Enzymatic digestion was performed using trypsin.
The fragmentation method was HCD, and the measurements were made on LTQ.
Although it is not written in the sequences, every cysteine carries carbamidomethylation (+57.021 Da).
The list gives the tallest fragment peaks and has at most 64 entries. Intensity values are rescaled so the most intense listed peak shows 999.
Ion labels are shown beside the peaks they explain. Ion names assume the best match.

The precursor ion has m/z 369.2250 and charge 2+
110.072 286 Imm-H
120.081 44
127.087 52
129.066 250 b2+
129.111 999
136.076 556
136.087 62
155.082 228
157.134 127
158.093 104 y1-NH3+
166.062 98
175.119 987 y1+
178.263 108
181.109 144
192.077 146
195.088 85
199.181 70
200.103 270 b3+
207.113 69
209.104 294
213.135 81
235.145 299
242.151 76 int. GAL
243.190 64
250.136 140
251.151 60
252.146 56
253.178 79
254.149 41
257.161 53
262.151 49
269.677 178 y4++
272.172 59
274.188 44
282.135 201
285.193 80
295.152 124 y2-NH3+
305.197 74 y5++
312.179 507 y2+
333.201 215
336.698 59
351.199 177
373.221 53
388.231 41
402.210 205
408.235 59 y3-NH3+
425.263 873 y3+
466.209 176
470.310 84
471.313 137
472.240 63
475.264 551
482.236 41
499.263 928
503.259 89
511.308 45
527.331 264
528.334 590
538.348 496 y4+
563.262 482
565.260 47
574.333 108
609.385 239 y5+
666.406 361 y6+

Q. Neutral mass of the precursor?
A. The neutral mass is 736.435 Da, from (m/z − 1.00728) × 2.

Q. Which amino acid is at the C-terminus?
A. Arginine, written R.

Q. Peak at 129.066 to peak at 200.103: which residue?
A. The spacing comes out at 71.037. That corresponds to alanine (A), residue mass 71.037.

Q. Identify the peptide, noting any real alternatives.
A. AGALIHR
Confidence: 99%

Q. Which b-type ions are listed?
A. b2 and b3.

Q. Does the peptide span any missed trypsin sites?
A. Zero.